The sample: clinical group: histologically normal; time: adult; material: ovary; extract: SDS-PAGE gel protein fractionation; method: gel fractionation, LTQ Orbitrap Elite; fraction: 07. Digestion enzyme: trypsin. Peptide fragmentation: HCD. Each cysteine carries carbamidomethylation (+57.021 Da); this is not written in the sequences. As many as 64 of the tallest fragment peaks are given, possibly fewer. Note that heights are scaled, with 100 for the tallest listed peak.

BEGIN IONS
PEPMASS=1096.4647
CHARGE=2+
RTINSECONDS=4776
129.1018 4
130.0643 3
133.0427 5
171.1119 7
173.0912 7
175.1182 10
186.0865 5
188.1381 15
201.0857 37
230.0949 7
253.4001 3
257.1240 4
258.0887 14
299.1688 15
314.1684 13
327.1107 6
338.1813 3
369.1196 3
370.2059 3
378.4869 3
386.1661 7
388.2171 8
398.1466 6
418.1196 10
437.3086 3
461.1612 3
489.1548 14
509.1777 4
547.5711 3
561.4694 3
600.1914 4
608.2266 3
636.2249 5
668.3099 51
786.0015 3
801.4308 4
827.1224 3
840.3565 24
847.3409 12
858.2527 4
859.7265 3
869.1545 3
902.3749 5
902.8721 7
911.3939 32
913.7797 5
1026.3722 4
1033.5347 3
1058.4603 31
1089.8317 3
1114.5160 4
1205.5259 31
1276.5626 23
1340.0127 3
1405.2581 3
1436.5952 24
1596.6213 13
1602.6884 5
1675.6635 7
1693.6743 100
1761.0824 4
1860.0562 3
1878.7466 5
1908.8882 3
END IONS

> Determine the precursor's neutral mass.
The value is 2190.915 Da, the product of (m/z − 1.00728) and 2.

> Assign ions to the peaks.
y(1)+ (175.12); y(2)+ (338.18); y(5)+ (668.31); y(7)+ (840.36); y(8)+ (911.39); y(9)+ (1058.46); y(10)+ (1205.53); y(11)+ (1276.56); y(12)+ (1436.60); y(13)+ (1596.62); y(14)+ (1693.67); y(14)++ (847.34); y(16)+ (1878.75); b(2)+ (201.09); b(3)+ (314.17); y(14)-H2O+ (1675.66); a(2)+ (173.09); internal IG (171.11); internal GQ (186.09); internal PC-CO (230.09); internal PC (258.09); internal IGQ (299.17); internal PCC (418.12); internal PCCA (489.15); internal PCCAF (636.22); C(cam) immonium (133.04)

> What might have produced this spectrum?
AEIGQPCCAFFAGDGSWYR, very strong

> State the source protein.
Tudor domain-containing protein 1 (TDRD1, Q9BXT4), residues 763 to 781.

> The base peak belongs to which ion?
For m/z 1693.6743, the assignment is y(14)+: the last 14 residues (PCCAFFAGDGSWYR), charge 1+.

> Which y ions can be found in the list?
y1, y2, y5, y7, y8, y9, y10, y11, y12, y13, y14 and y16.